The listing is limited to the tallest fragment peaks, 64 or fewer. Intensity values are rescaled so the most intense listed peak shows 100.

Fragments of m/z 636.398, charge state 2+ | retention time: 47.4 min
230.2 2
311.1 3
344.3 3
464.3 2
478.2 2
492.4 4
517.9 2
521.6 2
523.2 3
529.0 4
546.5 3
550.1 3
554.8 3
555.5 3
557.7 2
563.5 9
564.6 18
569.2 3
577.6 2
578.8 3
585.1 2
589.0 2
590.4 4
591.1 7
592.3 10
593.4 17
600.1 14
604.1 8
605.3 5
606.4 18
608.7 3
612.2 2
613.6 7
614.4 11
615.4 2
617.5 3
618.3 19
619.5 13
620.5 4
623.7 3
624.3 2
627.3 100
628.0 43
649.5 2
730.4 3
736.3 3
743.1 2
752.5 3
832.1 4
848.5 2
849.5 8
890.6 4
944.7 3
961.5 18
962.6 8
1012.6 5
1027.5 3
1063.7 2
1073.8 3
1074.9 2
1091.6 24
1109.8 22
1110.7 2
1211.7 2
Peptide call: R[Label:13C(6)]PYTVILIER[Label:13C(6)] - near certain, 99%
Mods: a heavy SILAC label on R1 and a heavy SILAC label on R10
Elemental formula: C46[13C]12H98N16O15
Calculated mass: 1270.7800 Da
Intensity explained: 38%
Bonds covered: 5 of 9
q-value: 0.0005
Species: Mus musculus
Measured neutral mass: 1270.781 Da
Residues whose order the peaks leave open: Y3-V5, L7-E9
Peak annotations: 555.5 [y9(2+)]; 606.4 [b5-NH3]; 627.3 [precursor-H2O(2+)]; 649.5 [y5]; 736.3 [b6]; 849.5 [y7 or b7]; 1012.6 [y8]; 1063.7 [a9]; 1091.6 [b9]; 1109.8 [y9]; 1110.7 [y9 iso1]

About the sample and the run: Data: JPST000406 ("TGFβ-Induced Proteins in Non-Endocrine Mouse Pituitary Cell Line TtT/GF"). This one is from Mus musculus. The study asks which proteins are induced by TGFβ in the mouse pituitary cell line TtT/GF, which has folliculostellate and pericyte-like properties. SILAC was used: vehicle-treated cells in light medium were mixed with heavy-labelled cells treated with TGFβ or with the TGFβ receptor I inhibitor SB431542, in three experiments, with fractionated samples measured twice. Proteins were cut into peptides with trypsin. The instrument used was LTQ Orbitrap. MS2 resolution: low (0.5 m/z tolerance).